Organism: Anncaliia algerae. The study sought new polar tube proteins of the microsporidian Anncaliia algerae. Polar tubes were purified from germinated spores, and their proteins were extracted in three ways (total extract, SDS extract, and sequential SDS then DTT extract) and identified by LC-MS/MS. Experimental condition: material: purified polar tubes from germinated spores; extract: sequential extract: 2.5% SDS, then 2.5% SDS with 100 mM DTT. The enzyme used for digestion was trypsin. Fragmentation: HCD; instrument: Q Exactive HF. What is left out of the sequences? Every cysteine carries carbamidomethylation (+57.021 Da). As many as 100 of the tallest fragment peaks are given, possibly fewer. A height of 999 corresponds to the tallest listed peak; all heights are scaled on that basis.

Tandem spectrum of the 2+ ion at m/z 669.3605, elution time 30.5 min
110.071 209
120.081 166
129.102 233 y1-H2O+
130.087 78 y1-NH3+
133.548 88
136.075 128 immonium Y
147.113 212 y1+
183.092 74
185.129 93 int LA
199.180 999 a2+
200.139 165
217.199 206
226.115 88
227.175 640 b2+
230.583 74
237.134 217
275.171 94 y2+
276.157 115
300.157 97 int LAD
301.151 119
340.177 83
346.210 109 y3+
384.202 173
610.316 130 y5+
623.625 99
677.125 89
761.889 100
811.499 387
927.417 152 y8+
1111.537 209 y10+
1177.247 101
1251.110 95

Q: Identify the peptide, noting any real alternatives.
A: LILADAMTYAQK (prob. 0.99)